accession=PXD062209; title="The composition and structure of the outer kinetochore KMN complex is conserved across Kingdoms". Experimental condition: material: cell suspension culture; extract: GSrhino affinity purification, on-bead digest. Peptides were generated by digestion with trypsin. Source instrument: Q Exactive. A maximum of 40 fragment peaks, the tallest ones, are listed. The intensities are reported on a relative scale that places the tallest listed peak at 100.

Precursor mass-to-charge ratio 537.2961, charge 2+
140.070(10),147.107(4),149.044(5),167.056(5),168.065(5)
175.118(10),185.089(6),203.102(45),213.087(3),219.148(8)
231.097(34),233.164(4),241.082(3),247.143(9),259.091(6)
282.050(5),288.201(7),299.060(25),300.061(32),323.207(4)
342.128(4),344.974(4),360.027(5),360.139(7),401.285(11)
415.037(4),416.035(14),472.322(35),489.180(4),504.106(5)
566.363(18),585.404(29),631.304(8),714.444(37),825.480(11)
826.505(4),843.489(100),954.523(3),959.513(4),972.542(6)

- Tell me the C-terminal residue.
  Arginine, symbol R.

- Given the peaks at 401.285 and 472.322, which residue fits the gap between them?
  Taking the difference yields 71.037, in agreement with alanine (A), residue mass 71.037.

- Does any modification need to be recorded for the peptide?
  No, none to report.

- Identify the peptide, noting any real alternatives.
  TEEEIALLR
Confidence: 99%

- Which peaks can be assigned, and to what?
  843.489 is y7 | 203.102 is a2 | 714.444 is y6 | 472.322 is y4 | 231.097 is b2 | 585.404 is y5 | 825.480 is y7-H2O | 401.285 is y3 | 175.118 is y1 | 288.201 is y2 | 360.139 is b3 | 259.091 is int(EE) | 489.180 is b4 | 342.128 is b3-H2O | 954.523 is y8-H2O | 241.082 is int(EE-H2O) | 213.087 is b2-H2O

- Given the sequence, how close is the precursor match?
  Calculated m/z 537.2955 implies an error of +1.1 ppm.